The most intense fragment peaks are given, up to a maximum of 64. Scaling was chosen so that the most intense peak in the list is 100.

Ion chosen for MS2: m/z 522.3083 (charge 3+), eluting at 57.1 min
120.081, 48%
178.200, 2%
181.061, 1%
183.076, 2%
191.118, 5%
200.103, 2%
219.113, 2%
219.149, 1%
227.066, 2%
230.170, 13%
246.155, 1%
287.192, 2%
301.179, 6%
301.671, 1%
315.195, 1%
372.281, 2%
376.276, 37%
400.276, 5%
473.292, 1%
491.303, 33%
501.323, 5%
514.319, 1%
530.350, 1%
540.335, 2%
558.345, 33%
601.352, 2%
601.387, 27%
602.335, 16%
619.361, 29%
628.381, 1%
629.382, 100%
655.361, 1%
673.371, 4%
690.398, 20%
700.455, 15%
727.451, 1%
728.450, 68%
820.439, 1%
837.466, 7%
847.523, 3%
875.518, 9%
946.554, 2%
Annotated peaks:
376.276: y1
491.303: y2
246.155: y2^2+
619.361: y3
690.398: y4
837.466: y5
287.192: b1
400.276: b2
501.323: b3
558.345: b4
629.382: b5
728.450: b6
875.518: b7
946.554: b8
473.292: y2-H2O
601.352: y3-H2O
602.335: y3-NH3
301.179: y3-H2O^2+
301.671: y3-NH3^2+
673.371: y4-NH3
820.439: y5-NH3
540.335: b4-H2O
372.281: a2
530.350: a4
601.387: a5
700.455: a6
847.523: a7
191.118: int(FA-CO)
200.103: int(AQ)
219.113: int(FA)
120.081: Imm-F
230.170: tag ion
Proposed sequence: (tmt)-GLTGAVFAQDK(tmt), 0.99
Mods: a TMT 6/10/11-plex tag on the N-terminus and a TMT 6/10/11-plex tag on K11 | Theoretical neutral mass: 1563.9026 Da | Error: +0.3 ppm | Intensity explained: 97% | Source protein: Delta-1-pyrroline-5-carboxylate dehydrogenase, mitochondrial (Aldh4a1, Q8CHT0) | Residues: 476-486 | Species: Mus musculus | Specificity: one end was not made by the enzyme

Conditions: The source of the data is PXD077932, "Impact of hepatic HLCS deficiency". Sampled organism(s): Mus musculus. Conditions of this sample: run type: fraction series; material: liver; genotype: Hlcs floxed; time: 24 h fasted; tmt mix: eGFP-injected control and iCre-injected Hlcs liver knockout; fraction: 10. The digesting enzyme was trypsin. Spectra were recorded on Orbitrap Fusion Lumos using HCD fragmentation.